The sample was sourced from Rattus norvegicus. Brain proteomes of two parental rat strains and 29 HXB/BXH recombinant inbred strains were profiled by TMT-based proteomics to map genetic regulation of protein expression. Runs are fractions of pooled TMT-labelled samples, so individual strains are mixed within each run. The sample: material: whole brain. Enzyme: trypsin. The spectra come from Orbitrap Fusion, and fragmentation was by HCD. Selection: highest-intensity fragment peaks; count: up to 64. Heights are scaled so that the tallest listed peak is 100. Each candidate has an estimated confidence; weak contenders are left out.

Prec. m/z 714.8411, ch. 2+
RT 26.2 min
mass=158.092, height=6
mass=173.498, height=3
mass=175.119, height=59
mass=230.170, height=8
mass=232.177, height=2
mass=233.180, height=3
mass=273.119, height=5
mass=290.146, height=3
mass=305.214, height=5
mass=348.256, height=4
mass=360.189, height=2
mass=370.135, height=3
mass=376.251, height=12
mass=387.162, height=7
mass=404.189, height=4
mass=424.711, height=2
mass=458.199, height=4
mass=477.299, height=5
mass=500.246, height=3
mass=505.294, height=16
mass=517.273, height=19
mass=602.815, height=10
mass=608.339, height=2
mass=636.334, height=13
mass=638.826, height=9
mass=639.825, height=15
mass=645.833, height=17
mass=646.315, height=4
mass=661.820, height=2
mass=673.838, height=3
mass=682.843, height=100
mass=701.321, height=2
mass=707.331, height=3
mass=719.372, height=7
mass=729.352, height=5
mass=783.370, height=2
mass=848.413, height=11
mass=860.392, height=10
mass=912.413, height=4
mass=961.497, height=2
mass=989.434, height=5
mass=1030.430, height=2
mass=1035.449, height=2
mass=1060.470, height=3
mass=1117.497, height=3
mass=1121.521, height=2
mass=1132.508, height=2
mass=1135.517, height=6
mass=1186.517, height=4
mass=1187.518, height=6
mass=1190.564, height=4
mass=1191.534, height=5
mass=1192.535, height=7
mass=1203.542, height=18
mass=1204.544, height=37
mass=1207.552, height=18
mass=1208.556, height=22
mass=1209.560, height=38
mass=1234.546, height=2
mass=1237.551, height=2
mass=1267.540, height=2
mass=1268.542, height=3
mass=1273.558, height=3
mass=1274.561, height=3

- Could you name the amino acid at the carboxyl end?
  It is arginine (R).

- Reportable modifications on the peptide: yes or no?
  Yes; a TMTpro tag on the N-terminus and oxidation on M4.

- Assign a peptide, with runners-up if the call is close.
  1. [TMTpro]-AEMM[Oxidation]ELNDR | 98%

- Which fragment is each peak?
  158.092 y1-NH3, 175.119 y1, 273.119 y2-NH3, 290.146 y2, 305.214 intact tag, 348.256 a1, 376.251 b1, 387.162 y3-NH3, 404.189 y3, 477.299 a2, 500.246 y4-NH3, 505.294 b2, 517.273 y4, 608.339 a3, 636.334 b3, 646.315 y5, 682.843 p-CH4SO^2, 719.372 b4-CH4SO, 729.352 y6-CH4SO, 783.370 b4, 848.413 b5-CH4SO, 860.392 y7-CH4SO, 912.413 b5, 961.497 b6-CH4SO, 989.434 y8-CH4SO, 1121.521 b7-H2O, 1190.564 b8-CH4SO, 1237.551 b8-NH3

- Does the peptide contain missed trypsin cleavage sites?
  It has none.